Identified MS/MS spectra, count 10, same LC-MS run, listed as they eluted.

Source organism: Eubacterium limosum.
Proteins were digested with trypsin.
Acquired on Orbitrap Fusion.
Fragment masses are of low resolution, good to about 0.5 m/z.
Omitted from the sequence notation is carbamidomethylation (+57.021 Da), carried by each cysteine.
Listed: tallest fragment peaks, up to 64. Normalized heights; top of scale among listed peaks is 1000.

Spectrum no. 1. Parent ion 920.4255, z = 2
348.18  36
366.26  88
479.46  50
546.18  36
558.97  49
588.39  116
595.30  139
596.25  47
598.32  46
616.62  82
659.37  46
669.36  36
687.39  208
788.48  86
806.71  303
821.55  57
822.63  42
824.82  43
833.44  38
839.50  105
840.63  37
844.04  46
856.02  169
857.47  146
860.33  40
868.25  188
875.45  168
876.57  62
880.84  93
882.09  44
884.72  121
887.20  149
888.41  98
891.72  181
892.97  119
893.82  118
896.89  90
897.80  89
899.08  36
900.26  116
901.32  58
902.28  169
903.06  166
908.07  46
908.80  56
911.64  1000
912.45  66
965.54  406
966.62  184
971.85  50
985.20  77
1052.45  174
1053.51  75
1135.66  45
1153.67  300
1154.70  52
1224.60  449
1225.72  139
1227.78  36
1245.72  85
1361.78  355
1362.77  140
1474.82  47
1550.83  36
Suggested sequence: EVHLHATSPGTDCYPR
Confidence: firm
Competing matches: none in contention
Bond coverage: 11 of 15 | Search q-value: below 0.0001 | Neutral mass: 1838.836 Da
Peak labels:
precursor-H2O^2: 911.64
y(11): 1224.60
y(8): 965.54
y(12): 1361.78
y(14)^2: 806.71
y(10): 1153.67
b(6): 687.39
y(7): 868.25
y(8) isotope: 966.62
y(9): 1052.45
y(15)^2: 856.02
b(8): 875.45
b(8)-H2O: 857.47
y(12) isotope: 1362.77
y(4): 595.30
y(11) isotope: 1225.72
a(5): 588.39
b(3): 366.26
b(7): 788.48
b(12): 1245.72
y(9) isotope: 1053.51
b(8) isotope: 876.57
y(10) isotope: 1154.70
b(4): 479.46
y(13): 1474.82
y(4) isotope: 596.25
b(5)-H2O: 598.32
a(6): 659.37
y(10)-H2O: 1135.66
b(15)^2: 833.44
b(3)-H2O: 348.18
b(14)-H2O: 1550.83
b(6)-H2O: 669.36

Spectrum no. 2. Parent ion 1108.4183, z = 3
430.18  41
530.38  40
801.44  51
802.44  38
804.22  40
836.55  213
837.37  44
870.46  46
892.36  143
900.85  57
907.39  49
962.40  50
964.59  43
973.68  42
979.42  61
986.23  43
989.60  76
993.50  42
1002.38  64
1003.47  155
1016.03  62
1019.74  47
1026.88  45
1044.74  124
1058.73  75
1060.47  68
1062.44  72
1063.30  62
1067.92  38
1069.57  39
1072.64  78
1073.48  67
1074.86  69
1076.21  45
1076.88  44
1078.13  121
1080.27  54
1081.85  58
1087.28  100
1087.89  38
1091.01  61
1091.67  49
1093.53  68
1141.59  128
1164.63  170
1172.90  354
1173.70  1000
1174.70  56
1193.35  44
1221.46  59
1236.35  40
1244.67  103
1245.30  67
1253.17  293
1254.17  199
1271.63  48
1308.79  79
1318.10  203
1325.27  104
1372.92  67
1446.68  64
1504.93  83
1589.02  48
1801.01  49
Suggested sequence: ESSEEQECPCGDDEPESHIDDSDM[Oxidation]PDGLK
Confidence: good
Competing matches: none in contention
Bond coverage: 9 of 28 | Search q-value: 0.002 | Neutral mass: 3322.233 Da
Peak labels:
y(21)^2: 1172.90
y(22)^2: 1253.17
y(15)^2: 836.55
y(16)-NH3^2 or y(16)-H2O^2: 892.36
y(19)^2: 1044.74
y(18)^2: 1016.03
b(8): 979.42
y(11): 1221.46
y(16)^2: 900.85
b(8)-NH3: 962.40
b(9): 1076.21
y(9): 993.50
b(10): 1236.35

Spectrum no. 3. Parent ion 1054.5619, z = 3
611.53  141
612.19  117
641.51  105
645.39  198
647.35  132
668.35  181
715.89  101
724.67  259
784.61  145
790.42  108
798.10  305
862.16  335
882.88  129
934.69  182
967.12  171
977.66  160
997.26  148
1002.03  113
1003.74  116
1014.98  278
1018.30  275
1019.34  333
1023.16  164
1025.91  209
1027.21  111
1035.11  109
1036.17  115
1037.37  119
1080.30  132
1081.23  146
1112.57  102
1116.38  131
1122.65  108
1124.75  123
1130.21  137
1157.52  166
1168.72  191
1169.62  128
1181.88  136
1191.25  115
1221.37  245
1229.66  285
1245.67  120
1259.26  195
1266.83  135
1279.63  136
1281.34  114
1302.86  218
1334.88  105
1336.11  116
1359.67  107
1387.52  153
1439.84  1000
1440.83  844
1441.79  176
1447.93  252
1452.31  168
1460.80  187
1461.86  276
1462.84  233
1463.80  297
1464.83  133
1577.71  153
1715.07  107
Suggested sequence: TLNDDKNIHAVLIFKPLPEQLDEEEIK
Confidence: good
Competing matches: none in contention
Bond coverage: 12 of 26 | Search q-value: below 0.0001 | Neutral mass: 3160.664 Da
Peak labels:
y(12): 1439.84
y(12) isotope: 1440.83
b(15)^2: 862.16
b(14)^2: 798.10
y(10): 1229.66
b(13)^2: 724.67
b(13): 1447.93
b(17)^3: 645.39
b(17)^2: 967.12
b(24)^2: 1387.52
y(13)^2: 784.61
b(11)^2: 611.53
b(19)^2: 1080.30
y(5): 647.35
y(19)^2: 1124.75
y(8): 1003.74
b(10): 1122.65
y(14): 1715.07
y(23)^2: 1359.67
b(12): 1334.88

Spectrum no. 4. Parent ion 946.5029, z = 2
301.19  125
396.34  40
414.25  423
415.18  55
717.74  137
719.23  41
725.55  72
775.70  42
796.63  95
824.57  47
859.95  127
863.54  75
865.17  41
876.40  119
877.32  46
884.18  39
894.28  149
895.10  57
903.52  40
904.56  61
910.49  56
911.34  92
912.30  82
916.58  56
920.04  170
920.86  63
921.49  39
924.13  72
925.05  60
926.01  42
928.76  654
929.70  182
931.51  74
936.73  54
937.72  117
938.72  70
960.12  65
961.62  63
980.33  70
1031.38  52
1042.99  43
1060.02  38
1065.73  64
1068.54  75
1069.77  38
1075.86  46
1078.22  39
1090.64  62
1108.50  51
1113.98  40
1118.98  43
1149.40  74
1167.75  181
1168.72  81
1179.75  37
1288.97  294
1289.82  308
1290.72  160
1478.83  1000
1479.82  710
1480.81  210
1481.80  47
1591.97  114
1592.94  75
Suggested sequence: YHIPTIVMSEFNTIVK
Confidence: good
Competing matches: none in contention
Bond coverage: 4 of 15 | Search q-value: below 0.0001 | Neutral mass: 1890.991 Da
Peak labels:
y(13): 1478.83
y(13) isotope: 1479.82
b(3): 414.25
y(10): 1167.75
b(2): 301.19
precursor-H2O^2: 937.72
y(14): 1591.97
y(14)^2 or a(7): 796.63
y(10) isotope: 1168.72
y(14) isotope: 1592.94
y(9): 1068.54
b(6): 725.55
b(3) isotope: 415.18
b(7): 824.57
b(3)-H2O: 396.34

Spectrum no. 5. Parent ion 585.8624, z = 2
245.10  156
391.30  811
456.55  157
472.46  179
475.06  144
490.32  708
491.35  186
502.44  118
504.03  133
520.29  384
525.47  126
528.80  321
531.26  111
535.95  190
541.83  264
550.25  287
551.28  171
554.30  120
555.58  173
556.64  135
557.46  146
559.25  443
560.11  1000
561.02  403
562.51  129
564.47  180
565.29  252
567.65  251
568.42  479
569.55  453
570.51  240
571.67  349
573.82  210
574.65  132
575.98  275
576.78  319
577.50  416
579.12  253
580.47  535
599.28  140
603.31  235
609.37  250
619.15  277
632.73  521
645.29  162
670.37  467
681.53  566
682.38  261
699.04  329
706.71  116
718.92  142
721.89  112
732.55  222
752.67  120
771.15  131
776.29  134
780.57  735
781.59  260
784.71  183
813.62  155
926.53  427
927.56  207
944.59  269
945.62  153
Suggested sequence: LILDILVPM[Oxidation]K
Confidence: good
Competing matches: none in contention
Bond coverage: 4 of 9 | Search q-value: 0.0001 | Neutral mass: 1169.710 Da
Peak labels:
y(3): 391.30
b(7): 780.57
y(4): 490.32
b(6): 681.53
b(5): 568.42
precursor-H2O^2: 576.78
y(8): 944.59
b(6) isotope: 682.38
b(7) isotope: 781.59
y(5): 603.31
y(4) isotope: 491.35
y(8) isotope: 945.62

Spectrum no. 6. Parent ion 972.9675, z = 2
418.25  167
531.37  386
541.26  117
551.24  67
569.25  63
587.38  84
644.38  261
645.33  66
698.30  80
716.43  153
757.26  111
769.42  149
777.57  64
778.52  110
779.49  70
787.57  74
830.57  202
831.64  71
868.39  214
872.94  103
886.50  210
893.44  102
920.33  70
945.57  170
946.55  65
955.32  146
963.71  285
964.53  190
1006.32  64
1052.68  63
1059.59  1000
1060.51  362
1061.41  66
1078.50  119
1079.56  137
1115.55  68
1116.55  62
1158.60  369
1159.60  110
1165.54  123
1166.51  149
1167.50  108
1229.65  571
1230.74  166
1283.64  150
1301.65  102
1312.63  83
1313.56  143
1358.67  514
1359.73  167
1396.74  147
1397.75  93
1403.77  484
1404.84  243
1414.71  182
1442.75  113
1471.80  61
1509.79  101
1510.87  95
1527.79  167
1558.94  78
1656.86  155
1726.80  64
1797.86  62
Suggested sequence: EAGESIEAVNDWLLENR
Confidence: firm
Competing matches: none in contention
Bond coverage: 13 of 16 | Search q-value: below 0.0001 | Neutral mass: 1943.920 Da
Peak labels:
y(8): 1059.59
y(10): 1229.65
y(11): 1358.67
y(4): 531.37
y(9): 1158.60
y(8) isotope: 1060.51
y(5): 644.38
b(9)-H2O: 868.39
b(9): 886.50
y(6): 830.57
b(13): 1414.71
y(7): 945.57
y(3): 418.25
y(11) isotope: 1359.73
b(14): 1527.79
y(10) isotope: 1230.74
b(15): 1656.86
b(7): 716.43
b(12)-H2O: 1283.64
b(8)-H2O: 769.42
b(13)-H2O: 1396.74
y(9) isotope: 1159.60
y(15)^2: 872.94
b(12): 1301.65
b(14)-H2O: 1509.79
b(14)-H2O isotope: 1510.87
b(13)-H2O isotope: 1397.75
b(6): 587.38
b(7)-H2O: 698.30
y(13): 1558.94
b(8): 787.57
y(6) isotope: 831.64
b(11): 1115.55
y(5) isotope: 645.33
y(7) isotope: 946.55
y(15)-H2O: 1726.80
b(6)-H2O: 569.25
y(16)-H2O: 1797.86
y(12): 1471.80

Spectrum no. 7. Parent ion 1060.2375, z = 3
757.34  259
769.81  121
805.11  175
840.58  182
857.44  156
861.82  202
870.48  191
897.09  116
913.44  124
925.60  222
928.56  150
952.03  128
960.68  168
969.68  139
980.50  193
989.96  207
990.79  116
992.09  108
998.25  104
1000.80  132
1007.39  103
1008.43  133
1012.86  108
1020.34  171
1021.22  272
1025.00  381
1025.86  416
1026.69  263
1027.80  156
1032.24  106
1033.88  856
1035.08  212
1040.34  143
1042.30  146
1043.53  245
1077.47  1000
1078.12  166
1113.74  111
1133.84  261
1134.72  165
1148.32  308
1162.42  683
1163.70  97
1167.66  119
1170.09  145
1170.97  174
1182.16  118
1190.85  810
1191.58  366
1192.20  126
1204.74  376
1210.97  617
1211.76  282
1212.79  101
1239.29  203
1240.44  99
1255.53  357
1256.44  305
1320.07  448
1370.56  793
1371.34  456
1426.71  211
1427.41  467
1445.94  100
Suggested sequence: AAAIITEEGGLSSEGAIAGLHYNIPVIVGVEK
Confidence: firm
Competing matches: none in contention
Bond coverage: 14 of 31 | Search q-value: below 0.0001 | Neutral mass: 3177.691 Da
Peak labels:
y(21)^2: 1077.47
y(20)^2: 1033.88
y(24)^2: 1190.85
y(27)^2: 1370.56
y(23)^2: 1162.42
y(26)^2: 1320.07
y(25)^2: 1255.53
y(22)^2: 1133.84
y(18)^2: 925.60
y(28)^2: 1426.71
y(19)^2: 989.96
y(16)^2: 861.82
y(8): 840.58
b(24)^2: 1170.09
b(10): 913.44
y(17)^2: 897.09
b(23)^2 or b(12): 1113.74

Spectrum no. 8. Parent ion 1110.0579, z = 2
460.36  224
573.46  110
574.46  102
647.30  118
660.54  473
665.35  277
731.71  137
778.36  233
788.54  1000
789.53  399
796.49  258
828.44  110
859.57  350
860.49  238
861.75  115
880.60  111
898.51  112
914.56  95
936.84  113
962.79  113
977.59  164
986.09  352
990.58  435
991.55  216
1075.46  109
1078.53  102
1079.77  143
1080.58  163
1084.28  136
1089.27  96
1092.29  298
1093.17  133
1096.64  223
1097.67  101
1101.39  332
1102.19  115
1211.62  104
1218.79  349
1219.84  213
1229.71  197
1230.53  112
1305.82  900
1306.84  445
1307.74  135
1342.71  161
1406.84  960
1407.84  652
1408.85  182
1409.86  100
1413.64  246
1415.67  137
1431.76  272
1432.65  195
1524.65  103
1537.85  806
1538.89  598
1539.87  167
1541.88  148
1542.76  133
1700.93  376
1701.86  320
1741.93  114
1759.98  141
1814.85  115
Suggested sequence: TFVGNYMTSIDMAGASISLLK
Confidence: firm
Competing matches: none in contention
Bond coverage: 13 of 20 | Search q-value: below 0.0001 | Neutral mass: 2218.101 Da
Peak labels:
y(8): 788.54
y(14): 1406.84
y(13): 1305.82
y(15): 1537.85
y(14) isotope: 1407.84
y(15) isotope: 1538.89
y(6): 660.54
y(13) isotope: 1306.84
y(10): 990.58
y(8) isotope: 789.53
y(16): 1700.93
y(19)^2: 986.09
y(9): 859.57
y(12): 1218.79
precursor-H2O^2: 1101.39
y(16) isotope: 1701.86
b(6)-NH3: 665.35
b(13): 1431.76
b(7)-NH3: 796.49
b(13)-H2O: 1413.64
y(9) isotope: 860.49
y(4): 460.36
b(10)-H2O: 1096.64
y(10) isotope: 991.55
y(12) isotope: 1219.84
b(11): 1229.71
b(13) isotope: 1432.65
b(12)-H2O: 1342.71
b(17): 1759.98
y(17): 1814.85
b(17)-H2O: 1741.93
b(11) isotope: 1230.53
y(5): 573.46
b(11)-H2O: 1211.62
b(10)-H2O isotope: 1097.67
b(8): 914.56

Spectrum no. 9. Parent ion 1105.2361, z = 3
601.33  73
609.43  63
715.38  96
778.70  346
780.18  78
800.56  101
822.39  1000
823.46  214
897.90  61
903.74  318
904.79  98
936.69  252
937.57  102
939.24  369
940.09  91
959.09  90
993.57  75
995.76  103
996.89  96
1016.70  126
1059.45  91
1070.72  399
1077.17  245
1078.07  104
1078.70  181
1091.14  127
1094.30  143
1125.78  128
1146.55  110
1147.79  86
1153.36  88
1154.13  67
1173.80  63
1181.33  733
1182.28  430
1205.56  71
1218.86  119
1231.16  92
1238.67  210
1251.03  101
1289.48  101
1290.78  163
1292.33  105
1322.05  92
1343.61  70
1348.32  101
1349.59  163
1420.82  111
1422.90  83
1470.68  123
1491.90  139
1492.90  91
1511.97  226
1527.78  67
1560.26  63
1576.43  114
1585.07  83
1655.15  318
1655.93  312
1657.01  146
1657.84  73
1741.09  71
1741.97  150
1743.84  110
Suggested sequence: QAIIDSVLLGEGQLAYSPLQAGPYNNPDIEK
Confidence: good
Competing matches: none in contention
Bond coverage: 11 of 30 | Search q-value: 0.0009 | Neutral mass: 3312.686 Da
Peak labels:
y(15)^2 or b(8)-H2O: 822.39
y(22)^2: 1181.33
y(17)^2: 939.24
y(14)^2: 778.70
y(16)^2: 903.74
b(14)-NH3: 1420.82
y(10): 1146.55
y(18)^2: 995.76
b(26)-H2O^2: 1348.32
y(6): 715.38
y(19)^2: 1059.45
b(10)-NH3: 993.57
y(5): 601.33
b(17)-H2O: 1741.09
y(25)^2: 1343.61
y(11)^2: 609.43

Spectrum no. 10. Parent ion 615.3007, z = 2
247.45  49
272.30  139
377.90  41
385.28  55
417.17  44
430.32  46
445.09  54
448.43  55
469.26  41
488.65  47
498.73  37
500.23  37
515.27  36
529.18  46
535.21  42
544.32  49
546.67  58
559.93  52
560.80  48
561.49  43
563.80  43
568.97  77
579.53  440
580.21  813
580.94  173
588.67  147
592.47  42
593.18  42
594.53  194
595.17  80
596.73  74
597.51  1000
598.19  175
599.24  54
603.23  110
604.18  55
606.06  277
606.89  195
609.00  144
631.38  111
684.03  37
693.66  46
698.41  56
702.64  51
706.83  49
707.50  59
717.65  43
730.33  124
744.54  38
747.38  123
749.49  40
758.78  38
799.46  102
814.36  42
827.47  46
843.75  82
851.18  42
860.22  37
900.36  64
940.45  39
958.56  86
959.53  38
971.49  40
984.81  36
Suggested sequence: EEAGICNAIPR
Confidence: good
Competing matches: none in contention
Bond coverage: 5 of 10 | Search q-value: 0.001 | Neutral mass: 1228.587 Da
Peak labels:
y(2): 272.30
y(6): 730.33
b(9): 958.56
y(7): 843.75
y(3): 385.28
b(8)-H2O: 827.47
y(9): 971.49
b(9)-H2O: 940.45
b(9) isotope: 959.53
b(5): 500.23